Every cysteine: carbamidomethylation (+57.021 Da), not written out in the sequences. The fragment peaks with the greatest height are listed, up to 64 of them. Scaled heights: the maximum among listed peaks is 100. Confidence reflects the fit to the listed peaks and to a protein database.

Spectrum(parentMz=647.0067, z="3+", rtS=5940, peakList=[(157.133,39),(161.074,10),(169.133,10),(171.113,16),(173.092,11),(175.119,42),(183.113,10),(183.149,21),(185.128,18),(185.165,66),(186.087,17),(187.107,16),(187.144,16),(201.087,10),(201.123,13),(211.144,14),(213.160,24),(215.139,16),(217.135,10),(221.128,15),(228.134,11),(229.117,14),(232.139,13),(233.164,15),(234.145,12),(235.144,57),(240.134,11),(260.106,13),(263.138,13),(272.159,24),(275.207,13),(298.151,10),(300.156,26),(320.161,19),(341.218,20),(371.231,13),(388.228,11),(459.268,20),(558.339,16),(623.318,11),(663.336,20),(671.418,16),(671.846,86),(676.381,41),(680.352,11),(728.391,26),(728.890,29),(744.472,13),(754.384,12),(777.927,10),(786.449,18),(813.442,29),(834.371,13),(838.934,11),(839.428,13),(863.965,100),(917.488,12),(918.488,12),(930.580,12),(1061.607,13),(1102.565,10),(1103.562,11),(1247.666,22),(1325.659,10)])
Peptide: VYGLMQGEMSVLQVEKK
Certainty: strong
Close rivals: none in contention
Modified residues: none; Formula: C85H143N21O26S2; Protein: Lon protease (lon, Q5LQ83); Location: 194-210; Protein's organism: Ruegeria pomeroyi; Neutral mass: 1937.998 Da; Order not fixed by the main ion series: V1-Y2, L4-Q6, G7-E8, S10-V11, L12-E15
Peak labels: 235.14 = a2, 263.14 = b2, 275.21 = y2, 320.16 = b3, 744.47 = y6, 838.93 = y15(2+), 839.43 = y15(2+) 13C, 930.58 = y8, 1061.61 = y9, 1247.67 = y11

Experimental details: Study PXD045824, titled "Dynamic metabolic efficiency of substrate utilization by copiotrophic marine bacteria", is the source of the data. Species in the dataset: Alteromonas macleodii and Ruegeria pomeroyi DSS-3. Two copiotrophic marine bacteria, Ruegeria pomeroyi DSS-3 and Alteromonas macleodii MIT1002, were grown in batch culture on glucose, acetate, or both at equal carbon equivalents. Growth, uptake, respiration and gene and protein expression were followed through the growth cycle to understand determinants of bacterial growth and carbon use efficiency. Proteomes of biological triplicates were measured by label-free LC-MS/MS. Sample conditions: strain: DSS-3; material: cells; medium: glucose + acetate. Proteins were proteolysed with trypsin. Recorded on Orbitrap Fusion.